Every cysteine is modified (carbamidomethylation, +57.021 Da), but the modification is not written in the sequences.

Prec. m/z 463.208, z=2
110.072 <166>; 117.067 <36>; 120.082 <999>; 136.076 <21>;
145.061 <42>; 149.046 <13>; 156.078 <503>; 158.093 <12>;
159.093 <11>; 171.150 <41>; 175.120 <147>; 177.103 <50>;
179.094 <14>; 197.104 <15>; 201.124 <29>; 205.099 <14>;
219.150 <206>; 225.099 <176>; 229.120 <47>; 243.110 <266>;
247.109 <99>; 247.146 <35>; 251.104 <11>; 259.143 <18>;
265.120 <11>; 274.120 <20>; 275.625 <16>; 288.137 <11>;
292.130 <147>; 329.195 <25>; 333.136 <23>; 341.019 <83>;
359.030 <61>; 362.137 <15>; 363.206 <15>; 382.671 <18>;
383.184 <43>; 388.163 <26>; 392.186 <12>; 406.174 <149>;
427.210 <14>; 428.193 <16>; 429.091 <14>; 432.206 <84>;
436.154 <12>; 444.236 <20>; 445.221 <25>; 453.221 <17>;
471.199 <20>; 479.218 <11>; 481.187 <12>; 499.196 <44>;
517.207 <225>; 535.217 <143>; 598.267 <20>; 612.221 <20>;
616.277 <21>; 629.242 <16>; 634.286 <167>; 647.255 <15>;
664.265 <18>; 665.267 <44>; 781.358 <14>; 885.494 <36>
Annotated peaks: 156.078 [y(1) +H] | 243.110 [y(2) +S] | 406.174 [y(3) +Y] | 535.217 [y(4) +E] | 634.286 [y(5) +V] | 781.358 [y(6) +F] | 145.061 [b(2) +SG] | 292.130 [b(3) +F] | 225.099 [y(2)-H2O] | 388.163 [y(3)-H2O] | 517.207 [y(4)-H2O] | 616.277 [y(5)-H2O] | 274.120 [b(3)-H2O] | 117.067 [a(2)] | 177.103 [int(GF-CO)] | 201.124 [int(VE-CO)] | 205.099 [int(GF)] | 219.150 [int(FV-CO)] | 229.120 [int(VE)] | 247.146 [int(FV)] | 251.104 [int(YS)] | 392.186 [int(VEY)] | 479.218 [int(VEYS)] | 110.072 [H immonium] | 120.082 [F immonium] | 136.076 [Y immonium]
Peptide: SGFVEYSH, 99%
PTMs: none
Precursor neutral mass: 924.401 Da

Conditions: Origin (species): Homo sapiens. The method of fragmentation was HCD.